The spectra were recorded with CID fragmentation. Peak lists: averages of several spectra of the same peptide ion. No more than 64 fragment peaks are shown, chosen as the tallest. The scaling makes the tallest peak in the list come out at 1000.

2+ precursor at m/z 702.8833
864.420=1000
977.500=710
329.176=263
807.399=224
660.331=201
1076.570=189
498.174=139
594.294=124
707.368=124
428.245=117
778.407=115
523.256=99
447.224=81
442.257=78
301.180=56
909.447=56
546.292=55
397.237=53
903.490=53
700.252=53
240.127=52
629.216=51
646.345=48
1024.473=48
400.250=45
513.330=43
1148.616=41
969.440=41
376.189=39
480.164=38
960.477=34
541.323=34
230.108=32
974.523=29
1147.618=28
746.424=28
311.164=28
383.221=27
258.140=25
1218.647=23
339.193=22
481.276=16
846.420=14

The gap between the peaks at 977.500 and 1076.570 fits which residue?
For a gap of 99.070, the match is valine (V), with residue mass 99.068.

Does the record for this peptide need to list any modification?
No modification to report.

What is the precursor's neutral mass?
1403.752 Da, found by subtracting 1.00728 from the m/z and multiplying the difference by 2.

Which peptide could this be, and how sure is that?
VSAAVLGFNVASNR (near certain, 99%)

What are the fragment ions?
376.19	y3
447.22	y4
546.29	y5
660.33	y6
807.40	y7
864.42	y8
977.50	y9
1076.57	y10
1147.62	y11
1218.65	y12
258.14	b3
329.18	b4
428.25	b5
541.32	b6
846.42	y8-H2O
960.48	y9-NH3
240.13	b3-H2O
311.16	b4-H2O
301.18	a4
400.25	a5
513.33	a6
230.11	internal-SAA

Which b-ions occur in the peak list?
b3, b4, b5 and b6.

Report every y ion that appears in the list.
y3, y4, y5, y6, y7, y8, y9, y10, y11 and y12.